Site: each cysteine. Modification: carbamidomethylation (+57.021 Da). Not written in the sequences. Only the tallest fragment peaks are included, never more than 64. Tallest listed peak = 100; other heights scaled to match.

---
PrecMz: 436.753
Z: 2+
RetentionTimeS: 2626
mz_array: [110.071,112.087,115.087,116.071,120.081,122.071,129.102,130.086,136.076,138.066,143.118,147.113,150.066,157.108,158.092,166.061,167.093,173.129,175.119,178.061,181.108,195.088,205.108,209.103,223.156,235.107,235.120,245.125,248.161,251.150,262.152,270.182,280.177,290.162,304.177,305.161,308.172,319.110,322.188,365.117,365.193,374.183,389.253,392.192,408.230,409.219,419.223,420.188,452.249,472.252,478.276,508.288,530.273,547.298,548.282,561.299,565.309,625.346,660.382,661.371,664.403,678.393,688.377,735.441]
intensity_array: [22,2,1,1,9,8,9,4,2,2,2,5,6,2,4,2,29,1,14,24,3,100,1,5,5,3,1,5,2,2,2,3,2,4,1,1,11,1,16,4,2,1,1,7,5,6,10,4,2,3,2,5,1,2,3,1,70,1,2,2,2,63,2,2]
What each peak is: y1 +K 147.113, y2 +T 248.161, y4 +GF 452.249, y6 +VI 664.403, y7 +A 735.441, b2 +HA 209.103, b3 +V 308.172, b5 +IG 478.276, b6 +F 625.346, y1-H2O 129.102, y1-NH3 130.086, b3-H2O 290.162, a2 181.108, a3 280.177, immonium H 110.071, immonium F 120.081
Peptide candidates:
1. HAVIGFTK 0.90
Intensity explained: 16%
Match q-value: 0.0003
Neutral mass: 871.491 Da
Residues whose order the peaks leave open: none
Likely co-fragmented peptide: GHIGVFSR (2+, m/z 436.74): y1 175.119, b2 195.088, y2 262.152, b4 365.193, y3 409.219, y4 508.288, y5 565.309, y6 678.393

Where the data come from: The digestion used trypsin. Note that the data were acquired on Orbitrap Exploris 480 with HCD fragmentation.